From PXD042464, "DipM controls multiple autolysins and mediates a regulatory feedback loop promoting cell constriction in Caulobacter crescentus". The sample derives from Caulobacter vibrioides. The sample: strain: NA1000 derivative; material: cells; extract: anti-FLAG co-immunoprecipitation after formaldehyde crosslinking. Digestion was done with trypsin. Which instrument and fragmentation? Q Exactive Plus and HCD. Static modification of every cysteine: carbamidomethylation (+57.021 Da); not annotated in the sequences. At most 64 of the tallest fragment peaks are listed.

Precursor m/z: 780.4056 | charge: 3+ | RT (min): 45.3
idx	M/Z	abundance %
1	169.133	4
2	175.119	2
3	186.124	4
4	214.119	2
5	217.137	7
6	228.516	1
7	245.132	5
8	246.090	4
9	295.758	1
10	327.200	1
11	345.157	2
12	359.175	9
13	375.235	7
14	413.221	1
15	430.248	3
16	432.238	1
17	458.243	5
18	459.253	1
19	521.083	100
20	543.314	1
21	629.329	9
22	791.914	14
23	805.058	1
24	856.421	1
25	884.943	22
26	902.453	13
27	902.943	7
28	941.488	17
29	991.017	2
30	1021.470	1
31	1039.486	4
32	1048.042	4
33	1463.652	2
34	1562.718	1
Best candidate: IMNVIGEPIDEQGPIRSDISR
Confidence: very likely, 90%
Modifications: none; Formula: C99H167N29O34S; Precursor mass error: -0.1 ppm; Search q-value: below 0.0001; Protein: ATP synthase subunit beta (atpD, Q9A2V9); Neutral mass: 2338.195 Da
Matched peaks: 175.119 -> y1, 217.137 -> a2, 245.132 -> b2, 327.200 -> internal NVI, 345.157 -> internal MNV, 359.175 -> b3, 375.235 -> y3, 430.248 -> a4, 458.243 -> b4, 629.329 -> y11 2+, 791.914 -> y14 2+, 884.943 -> y16 2+, 941.488 -> y17 2+, 991.017 -> y18 2+, 1048.042 -> y19 2+